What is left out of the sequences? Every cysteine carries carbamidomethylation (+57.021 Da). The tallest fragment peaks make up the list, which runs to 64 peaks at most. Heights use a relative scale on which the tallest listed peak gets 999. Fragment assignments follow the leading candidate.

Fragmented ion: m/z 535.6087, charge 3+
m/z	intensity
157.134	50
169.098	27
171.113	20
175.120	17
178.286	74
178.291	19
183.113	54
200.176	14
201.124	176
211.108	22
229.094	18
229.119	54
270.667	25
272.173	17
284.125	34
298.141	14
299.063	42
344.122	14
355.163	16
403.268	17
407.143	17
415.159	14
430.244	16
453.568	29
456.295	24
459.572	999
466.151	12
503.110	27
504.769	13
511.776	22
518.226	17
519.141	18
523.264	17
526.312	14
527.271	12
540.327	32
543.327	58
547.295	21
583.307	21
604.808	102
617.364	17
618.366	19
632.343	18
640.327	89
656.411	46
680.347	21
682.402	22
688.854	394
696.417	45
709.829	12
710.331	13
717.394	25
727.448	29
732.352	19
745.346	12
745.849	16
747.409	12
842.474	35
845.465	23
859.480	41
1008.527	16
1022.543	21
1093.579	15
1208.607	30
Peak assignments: 403.268 y3+, 540.327 y4+, 270.667 y4++, 696.417 y6+, 859.480 y7+, 430.244 y7++, 1022.543 y8+, 511.776 y8++, 1093.579 y9+, 547.295 y9++, 1208.607 y10+, 604.808 y10++, 640.327 y11++, 688.854 y12++, 459.572 y12+++, 229.119 b2+, 680.347 y12-NH3++, 211.108 b2-H2O+, 201.124 a2+, 284.125 int PAD, 355.163 int PADA, 518.226 int PADAY
Peptide: EVPADAYYGVHTLR[Methyl]
Confidence: 0.70
Neutral mass: 1603.804 Da

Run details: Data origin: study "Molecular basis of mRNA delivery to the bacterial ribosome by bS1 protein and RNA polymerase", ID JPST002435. The sample is from Escherichia coli. Recorded for this sample: fraction: peptide SEC fraction 10. Protease: trypsin. The fragmentation method was HCD, and the measurements were made on Orbitrap Fusion Lumos.